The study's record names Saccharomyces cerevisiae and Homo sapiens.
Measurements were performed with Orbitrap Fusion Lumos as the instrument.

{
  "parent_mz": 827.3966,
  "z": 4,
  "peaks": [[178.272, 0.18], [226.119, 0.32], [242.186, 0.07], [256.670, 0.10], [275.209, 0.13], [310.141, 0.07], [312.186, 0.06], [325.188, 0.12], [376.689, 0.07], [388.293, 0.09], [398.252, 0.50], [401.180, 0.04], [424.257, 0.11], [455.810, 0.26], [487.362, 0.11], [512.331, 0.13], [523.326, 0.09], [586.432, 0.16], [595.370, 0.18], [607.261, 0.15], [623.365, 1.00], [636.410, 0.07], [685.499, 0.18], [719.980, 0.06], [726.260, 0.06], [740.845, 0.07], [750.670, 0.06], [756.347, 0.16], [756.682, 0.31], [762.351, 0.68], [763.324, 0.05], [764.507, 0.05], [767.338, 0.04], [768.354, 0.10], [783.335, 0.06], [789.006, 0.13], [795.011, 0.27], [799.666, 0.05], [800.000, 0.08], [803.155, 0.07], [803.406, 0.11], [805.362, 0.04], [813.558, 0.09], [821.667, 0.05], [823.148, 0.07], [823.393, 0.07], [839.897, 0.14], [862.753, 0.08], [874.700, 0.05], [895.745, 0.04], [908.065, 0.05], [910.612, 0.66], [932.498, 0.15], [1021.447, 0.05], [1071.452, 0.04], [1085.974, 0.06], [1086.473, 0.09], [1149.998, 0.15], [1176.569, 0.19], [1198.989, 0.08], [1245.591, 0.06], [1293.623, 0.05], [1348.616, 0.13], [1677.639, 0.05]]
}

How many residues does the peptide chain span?
28 amino acid residues.

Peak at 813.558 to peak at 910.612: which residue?
Delta = 97.054; match: proline (P) (residue mass 97.053).

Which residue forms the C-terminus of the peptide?
Lysine, written K.

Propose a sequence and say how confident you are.
RIQPQPPDEDGDHS(+79.97)DKEDEQPQVVVLKK - 0.99

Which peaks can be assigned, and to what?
{"b5": 623.365, "y8": 910.612, "b3": 398.252, "internal-QP": 226.119, "y8++": 455.810, "b10": 1176.569, "a5": 595.370, "y6": 685.499, "y5": 586.432, "b8": 932.498, "b20-H3PO4++": 1149.998, "b12": 1348.616, "y2": 275.209, "internal-PQV": 325.188, "y4": 487.362, "internal-PQVV": 424.257, "internal-PQVVV": 523.326, "y7": 813.558, "y3": 388.293, "b19-H3PO4++ isotope": 1086.473, "b20++": 1198.989, "b20+++ isotope": 800.000, "internal-PQVVVL": 636.410, "internal-LK": 242.186, "p-NH3++++": 823.148, "p-NH3++++ isotope": 823.393, "internal-PPD": 310.141, "b5++": 312.186, "b19-H3PO4++": 1085.974, "b18-H3PO4++": 1021.447, "y23-H3PO4++": 1293.623, "b22+++": 874.700, "b20+++": 799.666}